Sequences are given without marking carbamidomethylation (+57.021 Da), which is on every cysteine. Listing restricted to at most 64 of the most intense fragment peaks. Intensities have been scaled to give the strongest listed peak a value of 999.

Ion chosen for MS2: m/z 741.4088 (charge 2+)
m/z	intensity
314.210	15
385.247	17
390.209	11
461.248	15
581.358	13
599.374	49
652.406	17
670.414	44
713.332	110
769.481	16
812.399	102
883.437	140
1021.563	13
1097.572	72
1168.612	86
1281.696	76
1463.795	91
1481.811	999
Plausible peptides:
- SLIAK[+86.0368]AVDHATNR	highly likely
Mods: hydroxyisobutyrylation on K5 | Molecular formula: C63H108N20O21 | Error: +2.2 ppm | Backbone bonds with an ion: 8 of 12 | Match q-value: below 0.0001 | Precursor neutral mass: 1480.803 Da
Assigned peaks: 390.21 y_3 | 461.25 y_4 | 713.33 y_6 | 812.40 y_7 | 883.44 y_8 | 1097.57 y_9 | 1168.61 y_10 | 1281.70 y_11 | 314.21 b_3 | 385.25 b_4 | 599.37 b_5 | 670.41 b_6 | 769.48 b_7 | 1021.56 b_9 | 581.36 b_5-H2O | 652.41 b_6-H2O | 1481.81 precursor

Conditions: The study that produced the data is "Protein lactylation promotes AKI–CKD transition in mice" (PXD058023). The biological source of the sample is Mus musculus. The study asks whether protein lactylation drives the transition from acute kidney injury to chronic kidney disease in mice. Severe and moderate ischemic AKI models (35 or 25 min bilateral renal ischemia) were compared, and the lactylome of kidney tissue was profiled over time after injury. Sample details: material: kidney. The digestion used trypsin. These spectra were measured on timsTOF Pro. Fragment m/z values are singly charged equivalents where a charge could be assigned, and as recorded otherwise.